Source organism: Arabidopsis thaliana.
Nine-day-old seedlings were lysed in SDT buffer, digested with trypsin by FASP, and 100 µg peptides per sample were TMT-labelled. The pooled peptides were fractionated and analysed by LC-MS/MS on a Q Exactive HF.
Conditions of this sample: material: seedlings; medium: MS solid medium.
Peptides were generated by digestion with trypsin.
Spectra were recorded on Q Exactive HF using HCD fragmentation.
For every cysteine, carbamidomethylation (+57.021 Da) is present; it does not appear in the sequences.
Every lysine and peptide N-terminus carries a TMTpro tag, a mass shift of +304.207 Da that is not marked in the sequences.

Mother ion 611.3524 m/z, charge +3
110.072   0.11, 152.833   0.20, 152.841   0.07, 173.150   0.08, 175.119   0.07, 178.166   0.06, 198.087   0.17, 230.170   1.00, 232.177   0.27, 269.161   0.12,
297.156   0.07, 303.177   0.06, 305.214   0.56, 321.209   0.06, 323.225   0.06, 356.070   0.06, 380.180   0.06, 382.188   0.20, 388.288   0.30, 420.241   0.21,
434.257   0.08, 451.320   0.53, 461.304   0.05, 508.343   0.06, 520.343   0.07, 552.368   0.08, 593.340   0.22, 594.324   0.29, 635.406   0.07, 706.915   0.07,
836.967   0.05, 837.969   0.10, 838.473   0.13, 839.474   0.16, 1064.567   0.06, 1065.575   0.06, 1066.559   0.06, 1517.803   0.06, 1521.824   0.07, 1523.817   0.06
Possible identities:
1. DEAEEAKK, 0.75
Matched peaks: 305.214 -> tag ion, 420.241 -> b1, 451.320 -> y1, 706.915 -> y7^2